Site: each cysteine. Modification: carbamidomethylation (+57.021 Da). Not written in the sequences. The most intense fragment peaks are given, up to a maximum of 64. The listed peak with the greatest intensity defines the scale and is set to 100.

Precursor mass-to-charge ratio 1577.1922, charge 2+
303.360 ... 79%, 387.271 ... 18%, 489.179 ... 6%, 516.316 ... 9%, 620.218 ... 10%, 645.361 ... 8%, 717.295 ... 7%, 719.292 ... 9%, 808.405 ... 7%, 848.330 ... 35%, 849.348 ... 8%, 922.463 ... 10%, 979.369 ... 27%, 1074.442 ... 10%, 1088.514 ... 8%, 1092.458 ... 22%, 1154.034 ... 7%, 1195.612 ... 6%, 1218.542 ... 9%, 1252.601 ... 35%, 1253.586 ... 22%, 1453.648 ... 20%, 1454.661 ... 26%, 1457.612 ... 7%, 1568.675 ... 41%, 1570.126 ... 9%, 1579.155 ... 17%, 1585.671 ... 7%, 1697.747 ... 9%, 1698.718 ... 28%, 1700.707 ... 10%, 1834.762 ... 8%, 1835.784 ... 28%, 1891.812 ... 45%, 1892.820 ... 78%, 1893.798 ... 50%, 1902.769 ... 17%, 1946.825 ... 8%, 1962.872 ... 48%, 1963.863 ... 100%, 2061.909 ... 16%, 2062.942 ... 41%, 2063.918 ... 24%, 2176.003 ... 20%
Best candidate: MTEEEVEMLVAGHEDSNGCINYEELVR
Reliability: 0.99
Precursor error: -1.2 ppm | Residues whose order the peaks leave open: M1-E5, G12-H13, S16-N17, G18-I20, L25-R27
Explained peaks: 1963.86: y17 isotope, 1892.82: y16 isotope, 1962.87: y17, 1891.81: y16, 1568.68: y13, 848.33: b7, 1252.60: y10, 979.37: b8, 1454.66: y12 isotope, 1092.46: b9, 1453.65: y12, 387.27: y3, 2061.91: y18, 620.22: b5, 1074.44: b9-H2O, 922.46: y7, 1700.71: b15, 1697.75: y14, 516.32: y4, 719.29: b6, 645.36: y5, 808.41: y6, 1585.67: b14, 489.18: internal TEEE

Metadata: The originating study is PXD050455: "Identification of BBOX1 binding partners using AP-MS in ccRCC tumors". organism=Homo sapiens. Sample details: material: cell-derived xenograft tumor; extract: HA-agarose immunoprecipitate, tryptic digest. enzyme=trypsin. Acquisition: HCD on Q Exactive HF.